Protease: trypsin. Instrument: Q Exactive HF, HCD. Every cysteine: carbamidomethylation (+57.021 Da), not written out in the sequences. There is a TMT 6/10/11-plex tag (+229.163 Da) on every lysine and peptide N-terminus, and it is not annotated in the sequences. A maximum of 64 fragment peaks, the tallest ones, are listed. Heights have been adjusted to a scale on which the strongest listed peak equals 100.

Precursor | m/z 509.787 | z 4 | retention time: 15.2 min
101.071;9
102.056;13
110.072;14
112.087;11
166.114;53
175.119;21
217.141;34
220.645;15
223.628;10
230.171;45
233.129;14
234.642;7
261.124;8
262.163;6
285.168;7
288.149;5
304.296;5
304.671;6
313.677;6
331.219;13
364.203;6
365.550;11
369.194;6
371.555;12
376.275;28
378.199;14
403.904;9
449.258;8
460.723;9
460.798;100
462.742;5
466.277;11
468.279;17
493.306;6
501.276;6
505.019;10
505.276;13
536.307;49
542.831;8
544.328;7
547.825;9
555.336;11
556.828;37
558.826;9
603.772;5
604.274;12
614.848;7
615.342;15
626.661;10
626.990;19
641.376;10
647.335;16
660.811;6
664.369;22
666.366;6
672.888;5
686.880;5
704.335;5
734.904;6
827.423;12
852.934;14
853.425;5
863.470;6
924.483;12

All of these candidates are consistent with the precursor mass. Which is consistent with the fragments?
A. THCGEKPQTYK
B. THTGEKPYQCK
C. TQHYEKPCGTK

Answer: B, THTGEKPYQCK.

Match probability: 0.99
Identified fragments: 101.071 (imm. Q), 102.056 (imm. E), 110.072 (imm. H), 230.171 (intact tag), 234.642 (b2^2), 285.168 (b3^2), 304.671 (b4-H2O^2), 313.677 (b4^2), 331.219 (b1), 369.194 (b5-H2O^2), 371.555 (b6^3), 376.275 (y1), 378.199 (b5^2), 403.904 (b7^3), 462.742 (y5^2), 468.279 (b2), 536.307 (y2), 544.328 (GEK internal), 547.825 (b6-H2O^2), 556.828 (b6^2), 641.376 (y6^2), 647.335 (y3-NH3), 664.369 (y3), 686.880 (b8^2), 827.423 (y4), 924.483 (y5)